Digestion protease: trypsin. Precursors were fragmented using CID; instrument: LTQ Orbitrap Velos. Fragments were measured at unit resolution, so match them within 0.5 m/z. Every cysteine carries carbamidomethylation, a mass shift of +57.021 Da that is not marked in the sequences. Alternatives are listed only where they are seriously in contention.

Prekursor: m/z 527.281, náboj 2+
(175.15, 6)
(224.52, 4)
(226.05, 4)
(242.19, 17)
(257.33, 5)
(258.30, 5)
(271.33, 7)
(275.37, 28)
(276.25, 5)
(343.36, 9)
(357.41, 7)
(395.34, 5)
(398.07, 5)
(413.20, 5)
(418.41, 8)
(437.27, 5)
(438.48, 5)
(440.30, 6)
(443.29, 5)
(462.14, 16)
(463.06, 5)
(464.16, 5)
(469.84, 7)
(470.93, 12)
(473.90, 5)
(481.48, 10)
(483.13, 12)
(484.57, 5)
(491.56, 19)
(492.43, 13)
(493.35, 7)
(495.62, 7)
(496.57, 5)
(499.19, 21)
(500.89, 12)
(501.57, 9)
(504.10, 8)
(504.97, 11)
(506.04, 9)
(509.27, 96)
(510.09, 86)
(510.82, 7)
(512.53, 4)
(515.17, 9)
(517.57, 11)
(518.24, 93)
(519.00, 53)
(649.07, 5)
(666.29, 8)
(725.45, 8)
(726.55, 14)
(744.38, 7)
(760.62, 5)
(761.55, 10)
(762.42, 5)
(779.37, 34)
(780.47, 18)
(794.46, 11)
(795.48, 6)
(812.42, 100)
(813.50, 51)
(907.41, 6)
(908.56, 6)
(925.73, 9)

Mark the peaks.
242.19 b2 | 257.33 y2-H2O | 275.37 y2 | 413.20 b4-NH3 | 470.93 y8²⁺ | 499.19 b5-H2O | 518.24 prec-H2O²⁺ | 725.45 y6 | 779.37 b7 | 780.47 b7+i | 794.46 y7-H2O | 812.42 y7 | 813.50 y7+i | 907.41 b8

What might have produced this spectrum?
- LQSTSFDKK | near certain

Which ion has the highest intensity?
The m/z 812.42 peak is y7, meaning the last 7 residues (STSFDKK), charge 1+.